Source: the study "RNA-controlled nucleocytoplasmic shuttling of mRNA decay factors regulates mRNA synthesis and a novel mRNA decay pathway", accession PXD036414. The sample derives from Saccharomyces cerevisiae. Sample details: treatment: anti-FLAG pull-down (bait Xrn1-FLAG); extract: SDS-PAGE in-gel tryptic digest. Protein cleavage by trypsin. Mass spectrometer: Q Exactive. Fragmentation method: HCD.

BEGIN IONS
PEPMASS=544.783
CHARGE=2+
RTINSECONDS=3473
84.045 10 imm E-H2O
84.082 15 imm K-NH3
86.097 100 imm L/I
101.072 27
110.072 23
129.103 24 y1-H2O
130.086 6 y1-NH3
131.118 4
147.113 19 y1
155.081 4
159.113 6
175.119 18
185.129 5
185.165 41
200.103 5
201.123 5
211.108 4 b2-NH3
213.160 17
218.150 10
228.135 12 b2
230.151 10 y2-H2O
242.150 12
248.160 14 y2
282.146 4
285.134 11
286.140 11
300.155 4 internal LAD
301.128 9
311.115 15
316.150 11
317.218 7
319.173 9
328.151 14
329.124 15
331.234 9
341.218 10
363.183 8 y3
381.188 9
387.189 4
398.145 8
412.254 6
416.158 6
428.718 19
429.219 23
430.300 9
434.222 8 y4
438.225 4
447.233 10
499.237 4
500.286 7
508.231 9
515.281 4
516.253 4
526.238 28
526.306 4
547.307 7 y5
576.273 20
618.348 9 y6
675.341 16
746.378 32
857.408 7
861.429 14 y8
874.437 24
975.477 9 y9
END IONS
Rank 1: INNEALADTK (99%)
Modified residues: none
Elemental formula: C45H77N13O18
Monoisotopic mass: 1087.5510 Da
Matched intensity: 33%
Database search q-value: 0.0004
From protein: MIOREX complex component 1 (MRX1, P40050)
Organism: Saccharomyces cerevisiae
Precursor neutral mass: 1087.551 Da
Order not fixed by the main ion series: N3-E4
Probable second peptide in the scan: VLQAVEQGSR [z=2] - y1 175.119, b2 213.160, y3 319.173, b3 341.218, b4 412.254, y4 447.233, y5 576.273, y6 675.341, y7 746.378, y8 874.437